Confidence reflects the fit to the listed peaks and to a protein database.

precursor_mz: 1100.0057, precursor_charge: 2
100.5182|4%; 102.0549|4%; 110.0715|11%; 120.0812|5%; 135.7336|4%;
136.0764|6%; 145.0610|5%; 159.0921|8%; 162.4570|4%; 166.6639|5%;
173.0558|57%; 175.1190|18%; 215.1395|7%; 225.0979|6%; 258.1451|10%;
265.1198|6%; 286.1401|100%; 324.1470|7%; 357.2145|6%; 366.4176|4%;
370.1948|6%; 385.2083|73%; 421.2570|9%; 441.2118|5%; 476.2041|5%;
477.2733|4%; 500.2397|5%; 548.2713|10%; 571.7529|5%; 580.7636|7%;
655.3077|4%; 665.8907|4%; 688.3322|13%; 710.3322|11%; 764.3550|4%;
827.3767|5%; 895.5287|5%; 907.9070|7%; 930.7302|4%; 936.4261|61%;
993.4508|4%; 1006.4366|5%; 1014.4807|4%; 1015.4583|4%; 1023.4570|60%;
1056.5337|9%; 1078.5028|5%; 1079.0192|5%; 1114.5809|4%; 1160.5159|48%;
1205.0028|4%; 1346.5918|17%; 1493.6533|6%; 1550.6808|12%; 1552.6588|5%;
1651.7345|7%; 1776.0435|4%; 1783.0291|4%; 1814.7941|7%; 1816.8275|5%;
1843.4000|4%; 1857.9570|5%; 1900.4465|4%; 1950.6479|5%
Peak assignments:
175.12 → y1 +R
421.26 → y3 +FV
710.33 → y5 +C(cam)E
936.43 → y7 +PE
1023.46 → y8 +S
1160.52 → y9 +H
580.76 → y9 2+
1346.59 → y10 +W
1493.65 → y11 +F
1550.68 → y12 +G
1651.73 → y13 +T
1814.79 → y14 +Y
907.91 → y14 2+
173.06 → b1 +(carb)-E
286.14 → b2 +L
385.21 → b3 +V
548.27 → b4 +Y
1006.44 → y8-NH3
571.75 → y9-H2O 2+
688.33 → b6-H2O
145.06 → a1
258.15 → a2
357.21 → a3
225.10 → internal-HS
265.12 → internal-YT
324.15 → internal-WH
477.27 → internal-LVYT
102.05 → imm E
110.07 → imm H
120.08 → imm F
136.08 → imm Y
159.09 → imm W
Shortlist:
- (carb)-ELVYTGFWHSPEC(cam)EFVR (99%)
Modifications: carbamylation on the N-terminus and carbamidomethylation on C13
Elemental formula: C101H139N25O29S
Calculated monoisotopic mass: 2197.9891 Da
Cleavages seen: 13 of 16
Organism: Homo sapiens
Precursor neutral mass: 2197.997 Da
Stretches of unproven order: P11-E12, C13-E14, F15-V16

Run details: organism=Homo sapiens. Sample conditions: clinical group: histologically normal; time: adult; material: kidney; extract: basic reversed-phase peptide fractionation; method: basic reversed-phase fractionation, LTQ Orbitrap Velos; fraction: 17. The fragments were produced by HCD.